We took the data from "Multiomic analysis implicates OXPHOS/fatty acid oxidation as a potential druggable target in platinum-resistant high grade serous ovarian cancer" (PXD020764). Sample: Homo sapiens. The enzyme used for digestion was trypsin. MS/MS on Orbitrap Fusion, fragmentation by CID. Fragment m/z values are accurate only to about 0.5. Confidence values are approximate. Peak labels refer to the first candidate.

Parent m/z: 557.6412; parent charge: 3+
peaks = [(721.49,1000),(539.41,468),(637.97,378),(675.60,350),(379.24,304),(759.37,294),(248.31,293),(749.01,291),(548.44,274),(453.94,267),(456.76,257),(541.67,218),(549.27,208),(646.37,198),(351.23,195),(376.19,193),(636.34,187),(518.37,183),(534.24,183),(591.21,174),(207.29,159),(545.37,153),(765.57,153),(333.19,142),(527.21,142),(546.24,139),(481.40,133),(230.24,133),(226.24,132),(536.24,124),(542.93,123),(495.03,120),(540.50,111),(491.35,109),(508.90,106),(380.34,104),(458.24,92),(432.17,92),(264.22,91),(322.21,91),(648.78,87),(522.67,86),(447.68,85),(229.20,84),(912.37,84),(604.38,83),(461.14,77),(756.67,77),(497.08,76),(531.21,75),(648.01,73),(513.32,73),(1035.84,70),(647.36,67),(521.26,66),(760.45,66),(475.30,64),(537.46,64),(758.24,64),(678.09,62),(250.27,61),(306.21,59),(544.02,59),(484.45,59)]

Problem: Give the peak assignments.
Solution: 322.21 = y2, 379.24 = y3, 636.34 = y5, 912.37 = y7, 456.76 = y7 2+, 513.32 = y8 2+, 648.01 = y11 2+, 646.37 = b4, 759.37 = b5, 453.94 = b6 2+, 518.37 = b7 2+, 675.60 = b10 2+, 749.01 = b11 2+, 531.21 = y4-H2O, 637.97 = b9-H2O 2+, 380.34 = y3 13C, 647.36 = b4 13C, 760.45 = b5 13C

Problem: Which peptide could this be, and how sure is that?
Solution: [TMT6plex]-FPTAIFESK[Acetyl]GFR (almost certain)

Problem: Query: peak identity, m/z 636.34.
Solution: The peak at m/z 636.34 belongs to y5, i.e. the last 5 residues (SKGFR), charge 1+.

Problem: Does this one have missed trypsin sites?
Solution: None.